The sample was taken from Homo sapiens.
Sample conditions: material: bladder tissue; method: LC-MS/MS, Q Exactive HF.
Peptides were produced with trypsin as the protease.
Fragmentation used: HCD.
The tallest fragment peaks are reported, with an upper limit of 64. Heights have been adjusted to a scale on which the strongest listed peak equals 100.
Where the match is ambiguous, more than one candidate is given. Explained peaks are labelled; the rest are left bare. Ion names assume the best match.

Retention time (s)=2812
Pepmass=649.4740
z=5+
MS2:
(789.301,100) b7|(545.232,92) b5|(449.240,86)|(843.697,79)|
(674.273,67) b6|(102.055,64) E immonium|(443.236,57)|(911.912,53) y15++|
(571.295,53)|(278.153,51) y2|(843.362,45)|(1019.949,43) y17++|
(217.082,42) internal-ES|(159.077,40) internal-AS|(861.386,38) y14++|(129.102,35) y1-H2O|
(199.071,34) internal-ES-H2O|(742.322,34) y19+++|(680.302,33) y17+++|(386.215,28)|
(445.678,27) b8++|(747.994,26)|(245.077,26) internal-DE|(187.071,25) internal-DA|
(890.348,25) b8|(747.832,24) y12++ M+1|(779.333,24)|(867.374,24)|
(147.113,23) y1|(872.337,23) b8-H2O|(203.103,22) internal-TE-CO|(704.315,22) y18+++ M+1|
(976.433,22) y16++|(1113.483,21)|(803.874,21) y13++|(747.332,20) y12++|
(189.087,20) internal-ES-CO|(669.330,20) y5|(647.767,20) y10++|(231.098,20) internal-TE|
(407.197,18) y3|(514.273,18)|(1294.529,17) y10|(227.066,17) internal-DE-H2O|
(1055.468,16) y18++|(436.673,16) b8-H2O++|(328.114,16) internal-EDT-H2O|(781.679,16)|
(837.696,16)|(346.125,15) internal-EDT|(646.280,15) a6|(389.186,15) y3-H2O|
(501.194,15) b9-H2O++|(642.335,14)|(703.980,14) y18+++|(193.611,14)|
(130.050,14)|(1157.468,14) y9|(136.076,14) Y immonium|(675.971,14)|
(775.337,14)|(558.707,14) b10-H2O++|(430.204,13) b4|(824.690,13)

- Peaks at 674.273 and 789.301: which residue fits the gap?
  For a gap of 115.028, the match is aspartate (D), with residue mass 115.027.

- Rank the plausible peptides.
  GRESDEDTEDASETDLAKHDEEDYVEMK 99%

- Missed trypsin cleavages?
  The number of missed sites is 2: after R2 and K18.

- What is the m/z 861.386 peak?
  m/z 861.386 is identified as y14++, representing the last 14 residues (DLAKHDEEDYVEMK), charge 2+.

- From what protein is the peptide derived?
  Sin3 histone deacetylase corepressor complex component SDS3 (SUDS3, Q9H7L9), residues 42 to 69.

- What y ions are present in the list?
  y1, y2, y3, y5, y9, y10, y12, y13, y14, y15, y16, y17, y18 and y19.